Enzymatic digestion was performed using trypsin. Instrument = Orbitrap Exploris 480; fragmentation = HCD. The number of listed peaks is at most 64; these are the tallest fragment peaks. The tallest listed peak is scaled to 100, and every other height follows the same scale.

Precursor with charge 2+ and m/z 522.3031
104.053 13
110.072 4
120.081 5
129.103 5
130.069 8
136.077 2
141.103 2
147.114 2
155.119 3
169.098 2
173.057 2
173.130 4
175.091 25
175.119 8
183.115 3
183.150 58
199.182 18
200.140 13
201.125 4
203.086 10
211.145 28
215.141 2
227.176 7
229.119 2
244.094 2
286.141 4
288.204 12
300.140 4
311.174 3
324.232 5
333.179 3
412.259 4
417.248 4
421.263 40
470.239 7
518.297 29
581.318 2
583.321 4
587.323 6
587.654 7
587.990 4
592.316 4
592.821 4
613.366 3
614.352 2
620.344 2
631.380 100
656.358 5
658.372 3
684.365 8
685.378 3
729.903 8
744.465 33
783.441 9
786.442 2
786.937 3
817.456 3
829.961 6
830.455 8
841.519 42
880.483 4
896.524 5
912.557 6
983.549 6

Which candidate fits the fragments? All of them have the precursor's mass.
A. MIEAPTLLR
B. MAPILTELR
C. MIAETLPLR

Selected: B, MAPILTELR. The matched b and y ions number 3 for A, 11 for B and 3 for C.

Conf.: 0.99
Peak annotations: 631.380 y5, 183.150 internal PI-CO, 841.519 y7, 421.263 y7^2+, 744.465 y6, 518.297 y4, 211.145 internal PI, 175.091 a2, 199.182 internal IL-CO, 104.053 imm(M), 288.204 y2, 203.086 b2, 175.119 y1, 227.176 internal IL, 912.557 y8, 324.232 internal PIL, 300.140 b3, 412.259 y7-H2O^2+, 417.248 y3, 613.366 y5-H2O, 141.103 internal AP-CO, 215.141 internal LT, 169.098 internal AP, 614.352 y5-NH3